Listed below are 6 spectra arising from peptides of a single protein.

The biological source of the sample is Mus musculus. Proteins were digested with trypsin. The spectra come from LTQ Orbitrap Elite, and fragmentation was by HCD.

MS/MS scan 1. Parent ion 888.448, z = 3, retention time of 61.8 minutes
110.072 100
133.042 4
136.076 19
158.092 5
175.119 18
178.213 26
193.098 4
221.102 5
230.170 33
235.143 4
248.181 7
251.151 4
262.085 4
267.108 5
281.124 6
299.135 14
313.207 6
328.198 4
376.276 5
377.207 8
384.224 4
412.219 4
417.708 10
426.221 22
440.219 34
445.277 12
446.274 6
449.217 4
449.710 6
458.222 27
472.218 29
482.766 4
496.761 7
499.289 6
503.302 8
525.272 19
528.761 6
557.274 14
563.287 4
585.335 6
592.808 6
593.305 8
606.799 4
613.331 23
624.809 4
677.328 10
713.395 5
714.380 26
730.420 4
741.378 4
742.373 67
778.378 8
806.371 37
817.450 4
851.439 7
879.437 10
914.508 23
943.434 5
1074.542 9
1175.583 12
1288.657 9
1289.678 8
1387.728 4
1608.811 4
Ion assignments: Imm-H at 110.07; Imm-C(cam) at 133.04; Imm-Y at 136.08; y1-NH3+ at 158.09; y1+ at 175.12; tag ion at 230.17; int HL at 251.15; int TC[+57.0215] at 262.09; int EH at 267.11; int PSN-H2O at 281.12; int PSN at 299.14; y3-NH3+ at 328.20; b1+ at 377.21; int PSNL at 412.22; y4+ at 446.27; b5++ at 472.22; b2-CH4SO+ at 499.29; b6++ at 528.76; b7++ at 557.27; b2+ at 563.29; b3-CH4SO+ at 613.33; b3+ at 677.33; y7-NH3+ at 713.40; y7+ at 730.42; b4-CH4SO+ at 742.37; a4+ at 778.38; b4+ at 806.37; y8+ at 817.45; b5-CH4SO+ at 879.44; y9+ at 914.51; b5+ at 943.43; y10+ at 1074.54; y11+ at 1175.58; y12+ at 1288.66; y13+ at 1387.73
First choice: [+229.1629]-M[+15.9949]WNEHLGYVLTC[+57.0215]PSNLGTGLR (99%)

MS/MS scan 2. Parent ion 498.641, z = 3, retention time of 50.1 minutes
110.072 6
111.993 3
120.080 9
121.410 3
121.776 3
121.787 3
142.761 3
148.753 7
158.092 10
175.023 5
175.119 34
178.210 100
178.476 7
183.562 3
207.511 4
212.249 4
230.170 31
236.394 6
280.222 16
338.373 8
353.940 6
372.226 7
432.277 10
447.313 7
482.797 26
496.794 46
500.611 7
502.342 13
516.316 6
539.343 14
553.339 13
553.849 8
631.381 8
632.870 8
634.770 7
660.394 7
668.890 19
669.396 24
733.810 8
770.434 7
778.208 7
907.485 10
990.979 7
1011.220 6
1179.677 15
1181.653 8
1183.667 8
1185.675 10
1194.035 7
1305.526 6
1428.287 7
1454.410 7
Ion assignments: Imm-F at 120.08; y1-NH3+ at 158.09; y1+ at 175.12; tag ion at 230.17; y3-NH3+ at 372.23; b3++ at 432.28; b4++ at 496.79; y4+ at 502.34; b5++ at 553.34; y5+ at 631.38; b7++ at 660.39; y7+ at 907.49
First choice: [+229.1629]-K[+229.1629]FEEILTR (98%)

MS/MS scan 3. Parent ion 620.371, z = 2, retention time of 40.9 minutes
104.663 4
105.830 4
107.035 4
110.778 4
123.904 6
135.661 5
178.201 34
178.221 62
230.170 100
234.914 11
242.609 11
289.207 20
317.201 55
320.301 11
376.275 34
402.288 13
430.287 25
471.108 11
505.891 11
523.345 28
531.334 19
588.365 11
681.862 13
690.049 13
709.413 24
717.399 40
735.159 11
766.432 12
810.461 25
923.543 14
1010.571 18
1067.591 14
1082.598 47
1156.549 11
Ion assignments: tag ion at 230.17; a1+ at 289.21; b1+ at 317.20; y1+ at 376.28; a2+ at 402.29; b2+ at 430.29; y2+ at 523.35; b3+ at 531.33; b4+ at 588.37; y4+ at 709.41; b5+ at 717.40; y5+ at 810.46; y6+ at 923.54
First choice: [+229.1629]-SLTGEFK[+229.1629] (99%)

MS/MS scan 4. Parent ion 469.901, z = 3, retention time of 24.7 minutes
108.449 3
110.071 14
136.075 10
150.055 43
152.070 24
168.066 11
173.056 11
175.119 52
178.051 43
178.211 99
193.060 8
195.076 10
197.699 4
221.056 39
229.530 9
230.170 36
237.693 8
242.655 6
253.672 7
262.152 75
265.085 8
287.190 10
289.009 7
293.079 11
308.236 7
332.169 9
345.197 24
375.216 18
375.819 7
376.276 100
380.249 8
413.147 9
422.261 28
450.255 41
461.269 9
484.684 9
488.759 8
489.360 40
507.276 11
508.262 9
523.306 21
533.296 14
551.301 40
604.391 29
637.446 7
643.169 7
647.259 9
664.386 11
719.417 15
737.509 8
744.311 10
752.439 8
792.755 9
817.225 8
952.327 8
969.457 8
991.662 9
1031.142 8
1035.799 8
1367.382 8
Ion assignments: Imm-H at 110.07; Imm-Y at 136.08; y1+ at 175.12; tag ion at 230.17; y2+ at 262.15; b1+ at 287.19; y3+ at 413.15; a2+ at 422.26; b2+ at 450.26; a3+ at 523.31; b3-H2O+ at 533.30; b3+ at 551.30; y5+ at 647.26; b4+ at 664.39; y6+ at 744.31
First choice: [+229.1629]-GYTLPPHC[+47.9847]SR (90%)

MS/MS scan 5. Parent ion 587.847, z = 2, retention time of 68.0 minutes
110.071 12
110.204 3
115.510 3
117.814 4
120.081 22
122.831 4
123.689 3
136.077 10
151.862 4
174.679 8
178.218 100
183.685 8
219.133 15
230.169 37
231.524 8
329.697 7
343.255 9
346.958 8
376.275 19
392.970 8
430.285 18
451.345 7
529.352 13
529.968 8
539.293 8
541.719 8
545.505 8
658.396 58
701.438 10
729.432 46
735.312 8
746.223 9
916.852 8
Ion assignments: y2+ at 219.13; tag ion at 230.17; b1+ at 343.26; b2+ at 430.29; b3+ at 529.35; b4+ at 658.40; a5+ at 701.44; b5+ at 729.43
First choice: [+229.1629]-LSVEALNSL (99%)

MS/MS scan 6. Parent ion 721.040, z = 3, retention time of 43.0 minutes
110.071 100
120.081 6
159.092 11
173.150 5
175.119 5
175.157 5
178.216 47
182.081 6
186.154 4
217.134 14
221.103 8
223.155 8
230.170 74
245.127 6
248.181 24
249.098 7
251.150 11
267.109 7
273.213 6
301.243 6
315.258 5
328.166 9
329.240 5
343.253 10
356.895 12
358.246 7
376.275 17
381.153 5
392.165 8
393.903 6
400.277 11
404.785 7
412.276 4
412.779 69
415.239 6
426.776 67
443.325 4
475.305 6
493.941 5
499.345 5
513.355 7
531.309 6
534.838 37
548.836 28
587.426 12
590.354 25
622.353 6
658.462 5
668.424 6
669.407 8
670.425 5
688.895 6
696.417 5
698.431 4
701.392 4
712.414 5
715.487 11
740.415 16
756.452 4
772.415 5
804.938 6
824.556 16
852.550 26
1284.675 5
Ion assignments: Imm-H at 110.07; Imm-F at 120.08; Imm-W at 159.09; y1+ at 182.08; tag ion at 230.17; y4++ at 245.13; b3++ at 358.25; int NEH at 381.15; int PFM[+15.9949] at 392.17; b4++ at 426.78; b5++ at 475.31; b6++ at 548.84; b1+ at 587.43; b7++ at 622.35; b2+ at 658.46; b3+ at 715.49; b9++ at 772.42; b4+ at 852.55
First choice: [+229.1629]-K[+229.1629]AGHPFM[+15.9949]WNEHLGY (98%)

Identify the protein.
Creatine kinase M-type (Ckm, P07310).

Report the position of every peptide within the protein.
GYTLPPHCSR (139-148), LSVEALNSL (157-165), SLTGEFK (164-170), KAGHPFMWNEHLGY (266-279), MWNEHLGYVLTCPSNLGTGLR (272-292), KFEEILTR (307-314).

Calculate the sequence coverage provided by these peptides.
Of 381 residues, they cover 59 (15%).